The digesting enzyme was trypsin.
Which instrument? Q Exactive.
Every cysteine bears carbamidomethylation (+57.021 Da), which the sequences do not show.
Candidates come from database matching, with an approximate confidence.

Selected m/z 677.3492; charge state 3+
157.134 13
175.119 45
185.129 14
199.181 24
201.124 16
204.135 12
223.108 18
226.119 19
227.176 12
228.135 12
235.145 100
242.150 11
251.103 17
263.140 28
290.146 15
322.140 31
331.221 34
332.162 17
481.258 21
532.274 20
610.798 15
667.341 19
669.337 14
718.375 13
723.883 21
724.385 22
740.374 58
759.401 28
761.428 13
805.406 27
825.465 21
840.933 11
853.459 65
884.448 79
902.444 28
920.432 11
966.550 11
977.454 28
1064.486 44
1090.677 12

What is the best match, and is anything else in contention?
RYVSYALLSGDSSVLEDR
Assignment confidence: 99%

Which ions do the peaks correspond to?
175.119: y1+; 290.146: y2+; 322.140: SYA internal; 532.274: y4+; 669.337: b5+; 718.375: y6+; 740.374: b6+; 805.406: y7+; 825.465: a7+; 853.459: b7+; 920.432: y8+; 966.550: b8+; 977.454: y9+; 1064.486: y10+